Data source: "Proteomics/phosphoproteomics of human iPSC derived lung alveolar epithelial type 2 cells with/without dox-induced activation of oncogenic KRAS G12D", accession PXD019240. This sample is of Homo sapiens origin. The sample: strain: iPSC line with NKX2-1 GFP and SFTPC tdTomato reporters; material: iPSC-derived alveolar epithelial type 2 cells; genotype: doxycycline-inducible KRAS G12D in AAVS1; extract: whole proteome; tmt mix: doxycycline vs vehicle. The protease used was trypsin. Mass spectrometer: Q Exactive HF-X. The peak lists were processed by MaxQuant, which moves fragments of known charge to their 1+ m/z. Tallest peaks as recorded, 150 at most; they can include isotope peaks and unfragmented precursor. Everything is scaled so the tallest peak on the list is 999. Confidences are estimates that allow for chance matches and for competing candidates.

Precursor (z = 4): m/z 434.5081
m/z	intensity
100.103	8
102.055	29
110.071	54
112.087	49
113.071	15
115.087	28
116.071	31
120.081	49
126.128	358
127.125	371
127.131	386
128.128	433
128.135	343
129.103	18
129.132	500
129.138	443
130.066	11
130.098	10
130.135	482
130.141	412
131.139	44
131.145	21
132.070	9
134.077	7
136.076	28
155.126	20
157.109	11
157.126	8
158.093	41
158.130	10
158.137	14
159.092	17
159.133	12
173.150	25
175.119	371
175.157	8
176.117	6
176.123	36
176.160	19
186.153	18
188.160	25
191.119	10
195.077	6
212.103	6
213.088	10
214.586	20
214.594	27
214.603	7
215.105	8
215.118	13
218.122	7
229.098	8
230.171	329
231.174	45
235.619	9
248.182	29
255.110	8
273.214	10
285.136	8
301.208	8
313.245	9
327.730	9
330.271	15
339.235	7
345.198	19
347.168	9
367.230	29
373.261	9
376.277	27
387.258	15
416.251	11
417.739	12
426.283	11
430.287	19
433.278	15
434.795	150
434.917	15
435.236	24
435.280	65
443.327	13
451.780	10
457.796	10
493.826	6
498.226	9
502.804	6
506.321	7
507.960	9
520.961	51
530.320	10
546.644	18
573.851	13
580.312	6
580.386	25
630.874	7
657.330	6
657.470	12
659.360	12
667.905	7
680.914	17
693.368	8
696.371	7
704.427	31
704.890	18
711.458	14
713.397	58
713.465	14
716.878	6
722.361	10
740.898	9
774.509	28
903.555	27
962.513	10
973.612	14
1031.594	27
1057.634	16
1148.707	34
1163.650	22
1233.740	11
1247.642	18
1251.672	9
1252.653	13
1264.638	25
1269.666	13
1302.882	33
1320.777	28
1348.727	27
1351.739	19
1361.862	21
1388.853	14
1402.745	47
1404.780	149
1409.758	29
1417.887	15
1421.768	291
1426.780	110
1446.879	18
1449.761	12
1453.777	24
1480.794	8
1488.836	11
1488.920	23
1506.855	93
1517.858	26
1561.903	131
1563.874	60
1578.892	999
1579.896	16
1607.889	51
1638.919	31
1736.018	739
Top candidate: [TMT6plex]-WK[TMT6plex]EEK[TMT6plex]GDR
Reliability: 0.90
Elemental formula: C69[13C]12H130N17[15N]3O21; Protein match: Valine--tRNA ligase (VARS1, P26640); Protein positions: 419-426; Measured neutral mass: 1734.003 Da
Matched peaks: 102.055 = Imm-E, 112.087 = Imm-R-NH3, 126.128 = reporter ion, 127.125 = reporter ion, 127.131 = reporter ion, 128.128 = reporter ion, 128.135 = reporter ion, 129.132 = reporter ion, 129.138 = reporter ion, 130.135 = reporter ion, 130.141 = reporter ion, 131.139 = reporter ion, 131.145 = reporter ion, 157.109 = y1-H2O, 158.093 = y1-NH3, 159.092 = Imm-W, 175.119 = y1, 176.123 = y1 isotope, 230.171 = intact tag, 231.174 = intact tag isotope, 347.168 = y3, 387.258 = b2^2+, 416.251 = b1, 451.780 = b3^2+, 704.427 = y4, 962.513 = y6, 1031.594 = b4, 1388.853 = b5